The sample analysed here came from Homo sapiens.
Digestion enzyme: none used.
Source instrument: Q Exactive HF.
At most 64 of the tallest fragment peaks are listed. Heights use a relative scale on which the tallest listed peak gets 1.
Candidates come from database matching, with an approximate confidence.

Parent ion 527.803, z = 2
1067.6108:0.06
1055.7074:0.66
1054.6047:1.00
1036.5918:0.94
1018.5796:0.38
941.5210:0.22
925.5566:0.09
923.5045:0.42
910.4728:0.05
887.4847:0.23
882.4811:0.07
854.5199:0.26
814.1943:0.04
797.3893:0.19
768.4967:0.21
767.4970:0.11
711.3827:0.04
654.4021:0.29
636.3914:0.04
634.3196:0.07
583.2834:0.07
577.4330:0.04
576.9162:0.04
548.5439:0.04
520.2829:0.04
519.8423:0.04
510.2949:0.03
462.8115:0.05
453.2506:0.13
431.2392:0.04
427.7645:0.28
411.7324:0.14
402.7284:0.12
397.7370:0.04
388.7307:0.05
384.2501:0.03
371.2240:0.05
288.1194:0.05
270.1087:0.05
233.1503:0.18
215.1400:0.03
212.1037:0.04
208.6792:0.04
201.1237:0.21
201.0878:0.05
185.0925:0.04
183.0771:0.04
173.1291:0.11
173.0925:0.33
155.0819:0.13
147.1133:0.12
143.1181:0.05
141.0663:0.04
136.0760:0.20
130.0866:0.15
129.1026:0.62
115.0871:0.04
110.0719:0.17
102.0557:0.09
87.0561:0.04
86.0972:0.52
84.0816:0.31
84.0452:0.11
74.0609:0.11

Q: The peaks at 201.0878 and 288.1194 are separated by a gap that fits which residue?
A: Subtraction gives 87.0316, which matches the residue mass of serine (S) (87.0320).

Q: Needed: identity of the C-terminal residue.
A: L/I (leucine or isoleucine).

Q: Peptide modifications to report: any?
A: No, nothing to report.

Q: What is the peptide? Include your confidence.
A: EASLKRHTL
Match probability: 99%

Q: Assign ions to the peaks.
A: precursor at 1054.6047; imm L/I at 86.0972; b_8 at 923.5045; a_2 at 173.0925; imm K-NH3 at 84.0816; y_5 at 654.4021; y_7++ at 427.7645; y_7 at 854.5199; y_2 at 233.1503; imm H at 110.0719; b_7++ at 411.7324; b_8-H2O++ at 453.2506; b_7-H2O++ at 402.7284; imm E-H2O at 84.0452; imm T at 74.0609; y_6 at 767.4970; y_8 at 925.5566; a_1 at 102.0557; b_3 at 288.1194; b_3-H2O at 270.1087; b_2 at 201.0878; y_5-H2O at 636.3914; b_2-H2O at 183.0771; y_2-H2O at 215.1400; y_6++ at 384.2501